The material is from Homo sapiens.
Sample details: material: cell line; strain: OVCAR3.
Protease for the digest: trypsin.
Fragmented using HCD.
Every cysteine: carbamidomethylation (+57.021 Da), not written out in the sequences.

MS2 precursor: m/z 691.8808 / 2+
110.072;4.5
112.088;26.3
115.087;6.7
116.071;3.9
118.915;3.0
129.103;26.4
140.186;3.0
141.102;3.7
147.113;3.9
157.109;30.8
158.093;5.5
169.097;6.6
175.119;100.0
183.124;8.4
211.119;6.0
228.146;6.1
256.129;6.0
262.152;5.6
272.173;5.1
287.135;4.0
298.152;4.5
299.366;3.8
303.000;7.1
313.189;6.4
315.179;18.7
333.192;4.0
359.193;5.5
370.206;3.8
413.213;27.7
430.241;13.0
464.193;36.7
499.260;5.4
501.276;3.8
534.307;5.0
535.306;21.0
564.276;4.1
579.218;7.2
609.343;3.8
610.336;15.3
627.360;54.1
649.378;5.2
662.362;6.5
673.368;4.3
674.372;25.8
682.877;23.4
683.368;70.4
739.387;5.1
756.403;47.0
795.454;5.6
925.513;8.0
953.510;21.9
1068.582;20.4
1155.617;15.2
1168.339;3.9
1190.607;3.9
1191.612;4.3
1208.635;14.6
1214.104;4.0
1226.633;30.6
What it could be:
  RASPSKPASAPASR 99%
Calculated monoisotopic mass: 1381.7426 Da | Mass error: +3.2 ppm | Share of listed intensity explained: 73% | Cleavages seen: 11 of 13 | Protein match: Microtubule-associated protein 4 (MAP4, P27816) | Species: Homo sapiens | Order not fixed by the main ion series: P4-S5, P7-A8
Peak annotations: 175.12 y1, 683.37 precursor-17^2, 627.36 b6, 756.40 y8, 157.11 y1-18, 1226.63 y13, 413.21 y4-17, 112.09 imm(R-17), 682.88 precursor-18^2, 953.51 b10, 1068.58 y11, 315.18 b3, 610.34 b6-17, 1155.62 y12, 1208.64 b13, 430.24 y4, 169.10 int PA, 313.19 int PSK, 228.15 b2, 256.13 int ASP, 211.12 b2-17, 262.15 y2, 795.45 b8, 158.09 y1-17, 499.26 b5, 739.39 y8-17, 298.15 b3-17, 1191.61 b13-17, 333.19 y3, 609.34 b6-18, 501.28 y5, 141.10 int PA-28